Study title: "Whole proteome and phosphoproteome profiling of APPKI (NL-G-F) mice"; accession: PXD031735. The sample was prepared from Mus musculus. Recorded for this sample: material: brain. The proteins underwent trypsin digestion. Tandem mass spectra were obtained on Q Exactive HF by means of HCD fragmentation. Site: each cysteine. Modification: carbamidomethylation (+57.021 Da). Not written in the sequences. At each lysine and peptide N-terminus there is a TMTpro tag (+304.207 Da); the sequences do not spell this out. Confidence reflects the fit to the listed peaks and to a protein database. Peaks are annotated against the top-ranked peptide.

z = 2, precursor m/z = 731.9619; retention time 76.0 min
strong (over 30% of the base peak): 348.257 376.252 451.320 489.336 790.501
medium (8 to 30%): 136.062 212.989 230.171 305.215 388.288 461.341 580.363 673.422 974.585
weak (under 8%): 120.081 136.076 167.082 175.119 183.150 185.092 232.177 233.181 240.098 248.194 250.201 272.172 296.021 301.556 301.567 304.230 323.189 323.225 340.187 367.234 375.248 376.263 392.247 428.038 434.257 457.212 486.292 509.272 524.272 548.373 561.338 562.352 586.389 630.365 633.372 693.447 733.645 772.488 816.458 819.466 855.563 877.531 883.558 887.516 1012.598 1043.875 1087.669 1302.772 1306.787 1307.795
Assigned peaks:
y1: 451.320
y2: 580.363
y3: 693.447
y4: 790.501
y5: 877.531
y6: 974.585
y7: 1087.669
b1: 376.252
b2: 489.336
b3: 586.389
b4: 673.422
b6: 883.558
b7: 1012.598
y2-H2O: 562.352
y4-H2O: 772.488
a1: 348.257
a2: 461.341
a6: 855.563
internal PS-H2O: 167.082
internal PS: 185.092
internal PIE: 340.187
internal PSPIE: 524.272
cleaved tag: 305.215
Match: ALPSPIEK
Confidence in the match: very strong
Chemical formula: C55[13C]14H117N11[15N]4O18; Monoisotopic mass: 1461.9052 Da; Intensity explained: 68%; Cleavages seen: 7 of 7; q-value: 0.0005